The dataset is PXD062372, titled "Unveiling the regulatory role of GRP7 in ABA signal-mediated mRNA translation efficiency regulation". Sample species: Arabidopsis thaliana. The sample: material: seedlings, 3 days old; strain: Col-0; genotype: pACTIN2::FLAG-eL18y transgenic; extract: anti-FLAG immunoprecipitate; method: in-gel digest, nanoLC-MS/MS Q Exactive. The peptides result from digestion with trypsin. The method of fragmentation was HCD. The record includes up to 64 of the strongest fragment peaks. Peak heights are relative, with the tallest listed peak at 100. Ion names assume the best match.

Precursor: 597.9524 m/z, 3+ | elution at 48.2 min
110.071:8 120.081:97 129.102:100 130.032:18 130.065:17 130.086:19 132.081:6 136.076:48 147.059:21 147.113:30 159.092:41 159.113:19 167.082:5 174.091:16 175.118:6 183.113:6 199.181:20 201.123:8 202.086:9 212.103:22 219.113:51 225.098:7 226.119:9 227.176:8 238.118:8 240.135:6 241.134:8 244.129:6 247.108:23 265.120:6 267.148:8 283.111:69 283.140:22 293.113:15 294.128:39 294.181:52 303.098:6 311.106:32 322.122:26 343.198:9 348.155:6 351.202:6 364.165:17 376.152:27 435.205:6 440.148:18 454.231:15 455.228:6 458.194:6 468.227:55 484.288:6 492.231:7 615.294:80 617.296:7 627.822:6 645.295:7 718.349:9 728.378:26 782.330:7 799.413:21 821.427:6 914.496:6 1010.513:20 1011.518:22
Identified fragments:
y1 +K: 147.11
y2 +F: 294.18
y3 +C(+71.04): 468.23
y4 +F: 615.29
y5 +I: 728.38
y6 +A: 799.41
y8 +PN: 1010.51
b2 +M(+15.99)Y: 311.11
b3 +E: 440.15
b6 +VKD: 782.33
y1-H2O: 129.10
y1-NH3: 130.09
b2-CH4SO: 247.11
b3-CH4SO: 376.15
a2: 283.11
int PN: 212.10
int KD: 244.13
int YE-CO: 265.12
int PNA: 283.14
int YE: 293.11
int FC(+71.04)-CO: 294.13
int FC(+71.04): 322.12
int VKD: 343.20
int IFC(+71.04): 435.21
int KDPN: 455.23
Imm-F: 120.08
Imm-Y: 136.08
y8 iso1: 1011.52
Matches:
#1 M(+15.99)YEVKDPNAIFC(+71.04)FK: 75%
#2 none of these: 25%
Precursor neutral mass: 1790.835 Da